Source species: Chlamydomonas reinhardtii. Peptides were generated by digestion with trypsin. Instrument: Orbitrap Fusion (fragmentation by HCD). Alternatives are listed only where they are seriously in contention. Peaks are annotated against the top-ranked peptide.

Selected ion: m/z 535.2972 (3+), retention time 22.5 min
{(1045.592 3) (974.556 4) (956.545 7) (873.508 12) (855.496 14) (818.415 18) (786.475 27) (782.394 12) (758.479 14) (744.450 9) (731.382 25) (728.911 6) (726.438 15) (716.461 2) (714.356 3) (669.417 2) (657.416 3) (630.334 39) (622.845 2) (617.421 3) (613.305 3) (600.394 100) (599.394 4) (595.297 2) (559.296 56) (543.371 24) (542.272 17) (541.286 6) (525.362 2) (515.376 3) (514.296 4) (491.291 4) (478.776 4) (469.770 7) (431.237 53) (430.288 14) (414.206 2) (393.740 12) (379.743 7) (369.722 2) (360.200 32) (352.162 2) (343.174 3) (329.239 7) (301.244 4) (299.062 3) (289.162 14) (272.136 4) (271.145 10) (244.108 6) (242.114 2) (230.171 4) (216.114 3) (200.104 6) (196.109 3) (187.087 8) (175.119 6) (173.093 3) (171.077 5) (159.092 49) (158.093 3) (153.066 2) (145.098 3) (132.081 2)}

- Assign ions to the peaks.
  175.119 -> y1 +R, 289.162 -> y3 +GG, 360.200 -> y4 +A, 431.237 -> y5 +A, 559.296 -> y6 +Q, 630.334 -> y7 +A, 731.382 -> y8 +T, 818.415 -> y9 +S, 329.239 -> b1 +(+229.16)-V, 430.288 -> b2 +T, 543.371 -> b3 +L, 600.394 -> b4 +G, 786.475 -> b5 +W, 873.508 -> b6 +S, 974.556 -> b7 +T, 1045.592 -> b8 +A, 158.093 -> y1-NH3, 272.136 -> y3-NH3, 343.174 -> y4-NH3, 542.272 -> y6-NH3, 613.305 -> y7-NH3, 714.356 -> y8-NH3, 525.362 -> b3-H2O, 855.496 -> b6-H2O, 956.545 -> b7-H2O, 301.244 -> a1, 515.376 -> a3, 758.479 -> a5, 145.098 -> TA-CO internal, 173.093 -> TA internal, 200.104 -> AQ internal, 216.114 -> GW-CO internal, 244.108 -> GW internal, 159.092 -> imm. W, 230.171 -> cleaved tag

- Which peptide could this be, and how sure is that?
  #1 (+229.16)-VTLGWSTAQAAGGR (0.99)